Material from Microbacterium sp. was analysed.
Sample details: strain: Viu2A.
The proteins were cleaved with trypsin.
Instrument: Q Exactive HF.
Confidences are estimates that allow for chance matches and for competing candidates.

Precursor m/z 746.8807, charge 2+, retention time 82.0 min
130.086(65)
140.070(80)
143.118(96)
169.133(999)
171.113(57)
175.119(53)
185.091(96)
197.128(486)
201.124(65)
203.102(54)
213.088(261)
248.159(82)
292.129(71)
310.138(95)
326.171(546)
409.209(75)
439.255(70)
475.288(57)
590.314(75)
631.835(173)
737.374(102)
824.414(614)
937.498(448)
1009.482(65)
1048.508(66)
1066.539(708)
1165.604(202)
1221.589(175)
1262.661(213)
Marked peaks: 248.159 is y2 | 475.288 is y4 | 590.314 is y5 | 824.414 is y7 | 937.498 is y8 | 1066.539 is y9 | 1165.604 is y10 | 1262.661 is y11 | 631.835 is y11 2+ | 130.086 is y1-NH3 | 213.088 is b2-H2O | 310.138 is b3-H2O | 409.209 is b4-H2O | 203.102 is a2 | 169.133 is int(PV-CO) | 197.128 is int(PV) | 201.124 is int(LS) | 326.171 is int(PVE) | 439.255 is int(PVEL)
Putative IDs:
* ETPVELSFDQVTK | 99%
Modified residues: none
Precursor mass error: +0.8 ppm
Bond coverage: 8 of 12
Precursor neutral mass: 1491.747 Da
Stretches of unproven order: E1-T2, S7-F8, Q10-V11, T12-K13